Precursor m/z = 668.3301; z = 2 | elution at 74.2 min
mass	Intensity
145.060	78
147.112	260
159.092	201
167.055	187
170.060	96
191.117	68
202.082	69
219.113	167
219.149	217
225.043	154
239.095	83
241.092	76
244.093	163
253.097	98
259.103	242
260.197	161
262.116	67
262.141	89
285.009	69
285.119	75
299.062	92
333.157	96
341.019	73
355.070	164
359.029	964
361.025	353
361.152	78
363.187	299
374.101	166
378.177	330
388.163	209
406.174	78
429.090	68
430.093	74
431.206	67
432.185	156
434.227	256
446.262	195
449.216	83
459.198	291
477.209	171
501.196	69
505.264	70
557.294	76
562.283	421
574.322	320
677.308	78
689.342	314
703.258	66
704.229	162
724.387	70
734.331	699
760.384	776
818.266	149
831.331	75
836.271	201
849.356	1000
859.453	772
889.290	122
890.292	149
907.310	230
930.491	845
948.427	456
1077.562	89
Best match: SGGGFAVADQGEIK, 99%
Molecular formula: C57H90N16O21; Calculated monoisotopic mass: 1334.6466 Da; Cleavages seen: 11 of 13; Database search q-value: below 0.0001; Source protein: Adenine deaminase (ade, Q6MJY0); Location: 496-509; Taxon: Bdellovibrio bacteriovorus
Annotated peaks:
- b2, 145.060
- y1, 147.112
- b3, 202.082
- b4-H2O, 241.092
- b4, 259.103
- y2, 260.197
- int(GGF), 262.116
- int(GGFA), 333.157
- a5, 378.177
- b5-H2O, 388.163
- b5, 406.174
- y4, 446.262
- a6, 449.216
- b6-H2O, 459.198
- b6, 477.209
- y5-NH3, 557.294
- y5, 574.322
- y6, 689.342
- y7, 760.384
- y8, 859.453
- y9, 930.491
- y10, 1077.562

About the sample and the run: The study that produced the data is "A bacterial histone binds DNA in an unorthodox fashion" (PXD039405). Sample conditions: organism: Bdellovibrio bacteriovorus; material: cells; extract: whole cell extract; method: Q Exactive, HCD, 120 min gradient. The sample was digested using trypsin. Frag. method: HCD.